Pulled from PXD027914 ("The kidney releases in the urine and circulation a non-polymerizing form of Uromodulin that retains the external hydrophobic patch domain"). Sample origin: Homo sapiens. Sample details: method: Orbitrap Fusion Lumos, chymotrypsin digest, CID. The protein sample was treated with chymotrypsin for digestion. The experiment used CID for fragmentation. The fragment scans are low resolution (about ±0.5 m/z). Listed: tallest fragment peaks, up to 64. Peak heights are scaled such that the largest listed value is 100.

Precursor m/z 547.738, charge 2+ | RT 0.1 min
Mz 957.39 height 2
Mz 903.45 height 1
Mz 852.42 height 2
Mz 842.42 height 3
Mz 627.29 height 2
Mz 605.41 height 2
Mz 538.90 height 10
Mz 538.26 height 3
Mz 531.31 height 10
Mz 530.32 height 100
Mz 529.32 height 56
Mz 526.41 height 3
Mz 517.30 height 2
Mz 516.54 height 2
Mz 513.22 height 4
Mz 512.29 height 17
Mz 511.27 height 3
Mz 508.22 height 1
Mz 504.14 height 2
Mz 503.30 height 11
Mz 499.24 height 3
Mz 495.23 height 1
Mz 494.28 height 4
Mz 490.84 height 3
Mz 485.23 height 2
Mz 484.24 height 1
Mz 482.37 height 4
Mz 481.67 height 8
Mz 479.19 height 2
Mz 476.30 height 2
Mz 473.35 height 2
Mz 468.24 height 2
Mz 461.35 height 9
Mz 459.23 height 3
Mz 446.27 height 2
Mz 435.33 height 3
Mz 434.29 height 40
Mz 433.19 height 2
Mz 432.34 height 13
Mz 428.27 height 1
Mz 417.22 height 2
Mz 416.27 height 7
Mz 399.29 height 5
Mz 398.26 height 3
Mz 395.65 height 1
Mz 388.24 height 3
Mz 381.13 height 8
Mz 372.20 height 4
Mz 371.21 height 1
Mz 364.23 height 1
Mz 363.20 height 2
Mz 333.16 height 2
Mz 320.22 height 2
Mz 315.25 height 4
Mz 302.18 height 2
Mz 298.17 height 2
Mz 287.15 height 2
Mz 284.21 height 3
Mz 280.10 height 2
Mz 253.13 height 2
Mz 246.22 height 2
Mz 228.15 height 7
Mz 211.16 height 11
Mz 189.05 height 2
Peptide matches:
* HDMENPKSH - 80%
Measured neutral mass: 1093.461 Da
Peak assignments:
461.35 b8-H2O^2+
468.24 y4
485.23 a4
538.90 prec-H2O^2+
842.42 y7
957.39 y8